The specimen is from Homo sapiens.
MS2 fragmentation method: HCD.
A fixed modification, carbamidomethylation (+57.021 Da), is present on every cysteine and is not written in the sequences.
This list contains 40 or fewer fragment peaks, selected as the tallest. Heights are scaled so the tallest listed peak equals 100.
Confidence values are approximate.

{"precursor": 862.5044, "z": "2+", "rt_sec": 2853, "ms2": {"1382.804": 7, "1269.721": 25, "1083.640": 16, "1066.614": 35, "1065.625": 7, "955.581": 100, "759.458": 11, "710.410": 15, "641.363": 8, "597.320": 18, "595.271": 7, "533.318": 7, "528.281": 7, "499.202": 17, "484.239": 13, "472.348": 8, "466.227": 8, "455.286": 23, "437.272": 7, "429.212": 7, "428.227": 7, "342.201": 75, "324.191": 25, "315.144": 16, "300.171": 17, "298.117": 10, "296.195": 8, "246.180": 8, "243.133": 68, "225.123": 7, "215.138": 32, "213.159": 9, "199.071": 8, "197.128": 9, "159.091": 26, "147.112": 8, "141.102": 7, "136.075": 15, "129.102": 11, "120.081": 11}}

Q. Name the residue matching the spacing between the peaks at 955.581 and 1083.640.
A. A residue mass of 128.059, that of glutamine (Q), matches the observed gap of 128.059.

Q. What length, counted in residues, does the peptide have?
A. It has 15 residues.

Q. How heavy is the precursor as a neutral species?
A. Using (m/z − 1.00728) × 2, the mass is 1722.994 Da.

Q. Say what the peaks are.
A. 955.581 y9, 342.201 b3, 243.133 b2, 215.138 a2, 159.091 imm W, 1269.721 y11, 324.191 b3-H2O, 455.286 b4, 597.320 int. PVTADL, 300.171 int. LW, 1083.640 y10, 315.144 int. WQ, 484.239 int. PVTAD, 129.102 y1-H2O, 759.458 y7, 213.159 int. IV, 197.128 int. PV, 246.180 y2, 147.112 y1, 641.363 b5, 472.348 y4, 437.272 b4-H2O, 533.318 y10-H2O 2+, 428.227 int. LWQ, 1065.625 y10-H2O, 1382.804 y12, 225.123 b2-H2O

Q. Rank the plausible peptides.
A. EIVLWQPVTADLIVK (confidence 99%)